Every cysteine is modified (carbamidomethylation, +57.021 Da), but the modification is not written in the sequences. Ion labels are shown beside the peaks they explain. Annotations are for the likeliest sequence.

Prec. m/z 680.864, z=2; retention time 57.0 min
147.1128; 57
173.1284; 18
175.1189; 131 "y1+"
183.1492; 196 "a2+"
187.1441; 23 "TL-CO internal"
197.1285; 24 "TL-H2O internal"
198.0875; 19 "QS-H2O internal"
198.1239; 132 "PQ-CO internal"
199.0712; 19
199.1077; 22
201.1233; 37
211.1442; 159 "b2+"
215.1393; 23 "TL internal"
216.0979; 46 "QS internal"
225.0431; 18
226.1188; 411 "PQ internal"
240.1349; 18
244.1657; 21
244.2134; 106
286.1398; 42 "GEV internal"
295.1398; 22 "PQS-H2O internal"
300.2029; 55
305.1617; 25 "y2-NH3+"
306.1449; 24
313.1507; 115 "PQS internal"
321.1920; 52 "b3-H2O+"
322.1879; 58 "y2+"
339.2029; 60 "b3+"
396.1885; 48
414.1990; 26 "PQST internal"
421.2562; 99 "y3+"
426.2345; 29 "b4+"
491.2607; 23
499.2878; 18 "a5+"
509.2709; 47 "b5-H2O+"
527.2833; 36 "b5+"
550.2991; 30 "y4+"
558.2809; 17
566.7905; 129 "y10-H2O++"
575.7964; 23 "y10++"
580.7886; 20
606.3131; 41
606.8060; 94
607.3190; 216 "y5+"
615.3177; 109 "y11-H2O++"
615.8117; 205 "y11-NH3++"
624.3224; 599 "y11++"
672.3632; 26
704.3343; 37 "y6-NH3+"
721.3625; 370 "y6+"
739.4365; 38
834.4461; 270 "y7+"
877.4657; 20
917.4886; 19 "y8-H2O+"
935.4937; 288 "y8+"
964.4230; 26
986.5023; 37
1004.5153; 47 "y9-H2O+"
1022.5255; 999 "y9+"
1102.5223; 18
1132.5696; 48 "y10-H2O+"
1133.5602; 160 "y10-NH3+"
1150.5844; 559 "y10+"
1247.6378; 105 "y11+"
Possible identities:
* LPQSTLNGEVFR: almost certain
Cleavages seen: 11 of 11 | Protein's organism: Entamoeba histolytica | Observed mass: 1359.713 Da | Order not shown by the fragments: none

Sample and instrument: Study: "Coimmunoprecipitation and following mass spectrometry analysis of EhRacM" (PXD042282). The sample was sourced from Entamoeba histolytica HM-1:IMSS. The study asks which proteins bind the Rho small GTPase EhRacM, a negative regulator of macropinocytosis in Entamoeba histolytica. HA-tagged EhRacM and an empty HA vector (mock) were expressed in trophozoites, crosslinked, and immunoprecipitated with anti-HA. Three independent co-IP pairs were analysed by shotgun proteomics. Conditions of this sample: strain: HM-1:IMSS; material: trophozoites; genotype: HA-EhRacM overexpression; treatment: DSP crosslinking; medium: BIS medium; extract: anti-HA co-immunoprecipitation eluate. Proteolysis was carried out with trypsin. These spectra were measured on Orbitrap Fusion Lumos.